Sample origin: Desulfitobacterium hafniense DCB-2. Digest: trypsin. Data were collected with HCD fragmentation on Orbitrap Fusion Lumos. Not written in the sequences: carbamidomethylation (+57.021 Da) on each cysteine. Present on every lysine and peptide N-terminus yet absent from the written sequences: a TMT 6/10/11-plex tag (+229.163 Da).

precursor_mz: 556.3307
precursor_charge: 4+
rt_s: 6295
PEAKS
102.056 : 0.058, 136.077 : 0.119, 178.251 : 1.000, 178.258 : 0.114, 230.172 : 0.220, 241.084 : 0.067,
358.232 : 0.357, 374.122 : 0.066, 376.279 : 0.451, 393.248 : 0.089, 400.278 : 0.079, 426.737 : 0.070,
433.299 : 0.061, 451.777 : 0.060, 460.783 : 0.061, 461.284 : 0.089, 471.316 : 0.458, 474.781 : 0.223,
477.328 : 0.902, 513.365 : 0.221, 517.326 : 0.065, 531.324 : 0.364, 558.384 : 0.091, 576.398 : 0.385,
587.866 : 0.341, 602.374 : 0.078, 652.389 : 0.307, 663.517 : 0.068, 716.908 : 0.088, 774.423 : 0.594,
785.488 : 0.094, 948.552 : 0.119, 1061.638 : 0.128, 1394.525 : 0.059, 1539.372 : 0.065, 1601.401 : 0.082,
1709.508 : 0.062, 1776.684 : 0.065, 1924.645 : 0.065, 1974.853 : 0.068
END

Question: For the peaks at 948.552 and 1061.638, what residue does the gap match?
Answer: It works out to 113.086, which fits leucine or isoleucine (L/I) (residue mass 113.084).

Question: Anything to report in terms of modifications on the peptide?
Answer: Modifications to report: none.

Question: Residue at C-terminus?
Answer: The residue is lysine (K).

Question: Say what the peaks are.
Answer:
376.28 y1 +K
477.33 y2 +T
576.40 y3 +V
785.49 b5
393.25 b5²⁺
948.55 b6 +Y
474.78 b6²⁺
1061.64 b7 +L
531.32 b7²⁺
587.87 b8²⁺ +L
652.39 b9²⁺ +E
716.91 b10²⁺ +E
774.42 b11²⁺ +D
558.38 y3-H2O
374.12 int EED
102.06 Imm-E
136.08 Imm-Y
230.17 cleaved tag

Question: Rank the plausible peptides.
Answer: RNALTYLLEEDVVTK
Estimated confidence: very high